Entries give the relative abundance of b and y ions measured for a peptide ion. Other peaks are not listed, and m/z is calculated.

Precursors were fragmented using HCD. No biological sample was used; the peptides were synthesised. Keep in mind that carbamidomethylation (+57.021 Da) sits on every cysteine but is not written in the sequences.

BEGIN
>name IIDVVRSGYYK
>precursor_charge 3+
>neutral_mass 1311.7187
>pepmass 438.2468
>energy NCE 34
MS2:
(147.113 100%) = y(1),
(227.175 11%) = b(2),
(310.176 37%) = y(2),
(436.735 7%) = y(7)^2+,
(486.269 38%) = y(8)^2+,
(543.783 89%) = y(9)^2+,
(600.325 40%) = y(10)^2+,
(617.293 8%) = y(5),
(773.394 16%) = y(6),
(872.462 35%) = y(7),
(971.531 15%) = y(8),
(1086.558 33%) = y(9)
END

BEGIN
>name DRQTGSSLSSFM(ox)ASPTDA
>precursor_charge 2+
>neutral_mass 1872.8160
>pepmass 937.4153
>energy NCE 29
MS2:
(205.082 3%) = y(2),
(306.130 10%) = y(3),
(403.182 100%) = y(4),
(490.214 21%) = y(5),
(501.242 6%) = b(4),
(645.295 6%) = b(6),
(657.293 5%) = b(12)^2+,
(692.812 3%) = b(13)^2+,
(708.287 4%) = y(7),
(732.327 6%) = b(7),
(736.328 5%) = b(14)^2+,
(835.378 4%) = b(16)^2+,
(845.411 23%) = b(8),
(932.443 14%) = b(9),
(1019.475 10%) = b(10),
(1166.544 14%) = b(11),
(1313.579 9%) = b(12),
(1384.616 9%) = b(13),
(1471.648 18%) = b(14)
END

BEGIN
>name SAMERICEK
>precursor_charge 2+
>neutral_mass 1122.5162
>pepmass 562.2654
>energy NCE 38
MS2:
(147.113 96%) = y(1),
(159.076 55%) = b(2),
(275.139 6%) = y(4)^2+,
(276.155 14%) = y(2),
(290.117 5%) = b(3),
(419.159 9%) = b(4),
(436.186 34%) = y(3),
(483.231 39%) = y(7)^2+,
(518.749 26%) = y(8)^2+,
(549.270 11%) = y(4),
(575.261 51%) = b(5),
(688.345 30%) = b(6),
(705.371 29%) = y(5),
(834.414 56%) = y(6),
(848.375 18%) = b(7),
(965.454 100%) = y(7),
(977.418 28%) = b(8),
(1036.491 13%) = y(8)
END

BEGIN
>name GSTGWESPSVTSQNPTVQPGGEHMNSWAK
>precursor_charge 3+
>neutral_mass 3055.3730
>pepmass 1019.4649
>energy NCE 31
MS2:
(147.113 7%) = y(1),
(218.150 4%) = y(2),
(303.130 6%) = b(4),
(404.229 5%) = y(3),
(489.209 10%) = b(5),
(491.261 5%) = y(4),
(605.304 12%) = y(5),
(607.275 29%) = y(11)^2+,
(618.252 7%) = b(6),
(705.284 9%) = b(7),
(736.345 8%) = y(6),
(771.362 3%) = y(14)^2+,
(819.888 16%) = y(15)^2+,
(873.404 11%) = y(7),
(876.910 5%) = y(16)^2+,
(988.437 7%) = b(10),
(1002.446 5%) = y(8),
(1034.979 9%) = y(19)^2+,
(1059.468 6%) = y(9),
(1116.489 10%) = y(10),
(1176.556 23%) = y(22)^2+,
(1213.542 100%) = y(11),
(1220.072 12%) = y(23)^2+,
(1284.593 5%) = y(24)^2+,
(1341.600 20%) = y(12),
(1440.669 7%) = y(13),
(1638.769 24%) = y(15),
(1752.812 4%) = y(16)
END

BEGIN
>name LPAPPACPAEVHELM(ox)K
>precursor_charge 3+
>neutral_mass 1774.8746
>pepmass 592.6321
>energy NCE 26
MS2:
(147.113 2%) = y(1),
(211.144 19%) = b(2),
(282.181 17%) = b(3),
(294.148 2%) = y(2),
(337.171 3%) = y(5)^2+,
(379.234 3%) = b(4),
(386.705 4%) = y(6)^2+,
(407.232 2%) = y(3),
(535.271 6%) = y(9)^2+,
(536.275 4%) = y(4),
(547.324 3%) = b(6),
(615.286 4%) = y(10)^2+,
(620.811 1%) = b(12)^2+,
(650.805 1%) = y(11)^2+,
(673.334 6%) = y(5),
(685.332 6%) = b(13)^2+,
(699.331 26%) = y(12)^2+,
(707.354 5%) = b(7),
(741.874 1%) = b(14)^2+,
(747.858 100%) = y(13)^2+,
(772.402 3%) = y(6),
(783.376 35%) = y(14)^2+,
(815.392 1%) = b(15)^2+,
(831.903 8%) = y(15)^2+,
(875.444 1%) = b(9),
(901.445 3%) = y(7),
(1004.487 2%) = b(10),
(1069.535 6%) = y(9),
(1229.565 1%) = y(10),
(1397.655 2%) = y(12)
END

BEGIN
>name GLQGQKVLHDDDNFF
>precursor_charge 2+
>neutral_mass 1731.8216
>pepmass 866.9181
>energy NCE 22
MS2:
(171.113 2%) = b(2),
(299.171 4%) = b(3),
(313.155 4%) = y(2),
(427.198 4%) = y(3),
(484.251 3%) = b(5),
(596.309 4%) = b(11)^2+,
(612.346 4%) = b(6),
(653.823 4%) = b(12)^2+,
(657.251 3%) = y(5),
(710.844 35%) = b(13)^2+,
(711.415 6%) = b(7),
(717.836 3%) = y(12)^2+,
(781.865 6%) = y(13)^2+,
(784.379 100%) = b(14)^2+,
(824.499 13%) = b(8),
(909.337 18%) = y(7),
(961.558 10%) = b(9),
(1022.421 10%) = y(8),
(1076.585 5%) = b(10),
(1121.490 4%) = y(9),
(1191.612 3%) = b(11),
(1249.585 3%) = y(10),
(1306.639 6%) = b(12)
END

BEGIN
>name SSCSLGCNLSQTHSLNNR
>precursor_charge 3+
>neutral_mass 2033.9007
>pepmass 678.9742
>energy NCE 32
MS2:
(175.071 17%) = b(2),
(175.119 20%) = y(1),
(335.102 5%) = b(3),
(528.763 22%) = y(9)^2+,
(603.321 36%) = y(5),
(642.326 22%) = y(11)^2+,
(722.341 19%) = y(12)^2+,
(740.380 23%) = y(6),
(750.852 100%) = y(13)^2+,
(807.394 37%) = y(14)^2+,
(841.427 22%) = y(7),
(850.910 33%) = y(15)^2+,
(930.926 9%) = y(16)^2+,
(969.486 22%) = y(8),
(1056.518 49%) = y(9)
END

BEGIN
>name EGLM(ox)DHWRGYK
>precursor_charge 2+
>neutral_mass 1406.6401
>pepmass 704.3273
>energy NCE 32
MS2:
(147.113 39%) = y(1),
(187.071 34%) = b(2),
(300.155 24%) = b(3),
(310.176 9%) = y(2),
(367.198 29%) = y(3),
(423.722 55%) = y(6)^2+,
(481.236 13%) = y(7)^2+,
(523.299 22%) = y(4),
(549.743 8%) = b(9)^2+,
(554.753 23%) = y(8)^2+,
(562.218 4%) = b(5),
(611.295 18%) = y(9)^2+,
(631.275 37%) = b(10)^2+,
(639.806 27%) = y(10)^2+,
(699.277 7%) = b(6),
(709.378 70%) = y(5),
(846.437 100%) = y(6),
(885.356 4%) = b(7),
(961.464 45%) = y(7),
(1098.479 4%) = b(9),
(1108.499 11%) = y(8),
(1261.542 7%) = b(10)
END

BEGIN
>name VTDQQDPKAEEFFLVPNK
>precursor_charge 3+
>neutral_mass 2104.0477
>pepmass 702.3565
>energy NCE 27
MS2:
(147.113 5%) = y(1),
(201.123 26%) = b(2),
(261.156 5%) = y(2),
(316.150 4%) = b(3),
(358.208 100%) = y(3),
(359.218 16%) = y(6)^2+,
(432.753 1%) = y(7)^2+,
(444.209 6%) = b(4),
(457.277 19%) = y(4),
(492.243 1%) = b(9)^2+,
(556.765 2%) = b(10)^2+,
(570.361 15%) = y(5),
(572.267 5%) = b(5),
(621.286 2%) = b(11)^2+,
(661.361 3%) = y(11)^2+,
(687.294 16%) = b(6),
(694.820 4%) = b(12)^2+,
(709.888 53%) = y(12)^2+,
(717.429 13%) = y(6),
(767.401 4%) = y(13)^2+,
(768.354 4%) = b(13)^2+,
(824.896 3%) = b(14)^2+,
(831.430 10%) = y(14)^2+,
(864.498 7%) = y(7),
(874.430 1%) = b(15)^2+,
(895.460 8%) = y(15)^2+,
(952.973 46%) = y(16)^2+,
(993.540 4%) = y(8),
(1003.497 36%) = y(17)^2+,
(1112.522 1%) = b(10),
(1122.583 2%) = y(9),
(1193.620 5%) = y(10),
(1241.564 3%) = b(11),
(1388.633 2%) = b(12),
(1418.768 5%) = y(12),
(1533.795 1%) = y(13),
(1535.701 1%) = b(13),
(1648.785 4%) = b(14)
END

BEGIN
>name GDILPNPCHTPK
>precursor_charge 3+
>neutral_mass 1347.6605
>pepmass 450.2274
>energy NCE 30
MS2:
(147.113 18%) = y(1),
(173.056 14%) = b(2),
(244.166 18%) = y(2),
(286.140 31%) = b(3),
(345.213 7%) = y(3),
(370.181 15%) = y(6)^2+,
(427.203 12%) = y(7)^2+,
(475.729 100%) = y(8)^2+,
(482.272 4%) = y(4),
(532.271 30%) = y(9)^2+,
(739.356 73%) = y(6),
(853.398 9%) = y(7),
(950.451 16%) = y(8)
END

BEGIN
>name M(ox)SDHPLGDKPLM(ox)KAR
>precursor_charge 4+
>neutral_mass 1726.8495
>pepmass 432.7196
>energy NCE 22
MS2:
(175.119 1%) = y(1),
(235.075 3%) = b(2),
(244.084 2%) = b(4)^2+,
(349.152 2%) = b(6)^2+,
(350.102 3%) = b(3),
(366.215 5%) = y(6)^2+,
(374.251 3%) = y(3),
(414.573 100%) = y(11)^3+,
(430.263 11%) = y(7)^2+,
(460.259 7%) = y(12)^3+,
(487.161 12%) = b(4),
(487.776 1%) = y(8)^2+,
(498.601 18%) = y(13)^3+,
(516.287 37%) = y(9)^2+,
(527.612 51%) = y(14)^3+,
(572.829 7%) = y(10)^2+,
(621.355 20%) = y(11)^2+
END

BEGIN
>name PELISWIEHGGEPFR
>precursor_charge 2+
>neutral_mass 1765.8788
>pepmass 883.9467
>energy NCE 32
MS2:
(175.119 8%) = y(1),
(227.103 79%) = b(2),
(322.187 2%) = y(2),
(340.187 100%) = b(3),
(419.240 32%) = y(3),
(453.271 13%) = b(4),
(521.259 2%) = y(9)^2+,
(540.303 9%) = b(5),
(548.283 2%) = y(4),
(605.304 5%) = y(5),
(614.299 3%) = y(10)^2+,
(657.815 6%) = y(11)^2+,
(662.326 29%) = y(6),
(714.357 7%) = y(12)^2+,
(726.382 8%) = b(6),
(770.899 11%) = y(13)^2+,
(799.385 41%) = y(7),
(835.420 2%) = y(14)^2+,
(839.466 2%) = b(7),
(928.427 47%) = y(8),
(968.509 2%) = b(8),
(1041.511 38%) = y(9),
(1105.568 5%) = b(9),
(1227.591 32%) = y(10),
(1314.623 75%) = y(11),
(1348.653 6%) = b(12),
(1427.707 21%) = y(12),
(1540.791 5%) = y(13)
END

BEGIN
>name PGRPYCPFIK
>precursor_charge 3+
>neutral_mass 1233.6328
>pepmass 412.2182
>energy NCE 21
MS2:
(147.113 29%) = y(1),
(252.663 4%) = y(4)^2+,
(260.197 6%) = y(2),
(286.153 4%) = b(5)^2+,
(311.183 2%) = b(3),
(366.168 30%) = b(6)^2+,
(414.695 15%) = b(7)^2+,
(462.736 3%) = y(7)^2+,
(488.229 45%) = b(8)^2+,
(504.318 24%) = y(4),
(540.787 4%) = y(8)^2+,
(544.771 11%) = b(9)^2+,
(569.297 100%) = y(9)^2+,
(571.299 4%) = b(5),
(664.349 2%) = y(5),
(731.329 7%) = b(6),
(924.465 1%) = y(7),
(975.451 17%) = b(8)
END

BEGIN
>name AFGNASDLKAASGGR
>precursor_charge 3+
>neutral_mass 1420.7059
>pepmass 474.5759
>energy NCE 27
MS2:
(175.119 1%) = y(1),
(188.601 1%) = y(4)^2+,
(219.113 12%) = b(2),
(224.119 1%) = y(5)^2+,
(232.140 1%) = y(2),
(259.638 1%) = y(6)^2+,
(276.134 2%) = b(3),
(289.162 1%) = y(3),
(323.685 2%) = y(7)^2+,
(376.194 4%) = y(4),
(380.227 7%) = y(8)^2+,
(437.741 2%) = y(9)^2+,
(447.231 5%) = y(5),
(452.730 1%) = b(9)^2+,
(461.214 1%) = b(5),
(481.257 9%) = y(10)^2+,
(488.248 1%) = b(10)^2+,
(516.775 10%) = y(11)^2+,
(518.268 12%) = y(6),
(548.246 1%) = b(6),
(573.797 10%) = y(12)^2+,
(602.307 100%) = y(13)^2+,
(646.363 4%) = y(7),
(663.273 1%) = b(7),
(675.842 8%) = y(14)^2+,
(759.447 2%) = y(8),
(776.357 1%) = b(8),
(874.474 1%) = y(9),
(904.452 1%) = b(9),
(961.506 1%) = y(10),
(975.489 1%) = b(10),
(1032.543 1%) = y(11)
END